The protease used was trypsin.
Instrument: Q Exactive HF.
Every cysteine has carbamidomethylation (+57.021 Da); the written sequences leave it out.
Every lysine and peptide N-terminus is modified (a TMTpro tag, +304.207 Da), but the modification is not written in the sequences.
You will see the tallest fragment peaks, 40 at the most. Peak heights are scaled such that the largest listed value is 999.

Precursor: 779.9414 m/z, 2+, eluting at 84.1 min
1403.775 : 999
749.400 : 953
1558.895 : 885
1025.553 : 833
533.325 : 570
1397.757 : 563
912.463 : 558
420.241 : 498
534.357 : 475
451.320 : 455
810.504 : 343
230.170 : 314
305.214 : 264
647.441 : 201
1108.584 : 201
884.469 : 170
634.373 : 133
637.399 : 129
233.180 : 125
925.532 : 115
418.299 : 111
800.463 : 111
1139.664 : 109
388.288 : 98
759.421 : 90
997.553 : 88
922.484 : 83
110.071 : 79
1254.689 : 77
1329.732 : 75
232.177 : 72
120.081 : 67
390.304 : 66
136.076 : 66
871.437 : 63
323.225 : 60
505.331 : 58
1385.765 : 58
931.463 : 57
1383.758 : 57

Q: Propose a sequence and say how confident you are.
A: LDPEYWK (0.99)

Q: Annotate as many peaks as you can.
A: Y immonium = 136.076 | cleaved tag = 305.214 | a1+ = 390.304 | b1+ = 418.299 | y1+ = 451.320 | a2+ = 505.331 | b2+ = 533.325 | y2+ = 637.399 | b4+ = 759.421 | y3+ = 800.463 | b5+ = 922.484

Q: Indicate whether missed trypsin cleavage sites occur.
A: None were missed.

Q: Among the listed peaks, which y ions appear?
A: y1, y2 and y3.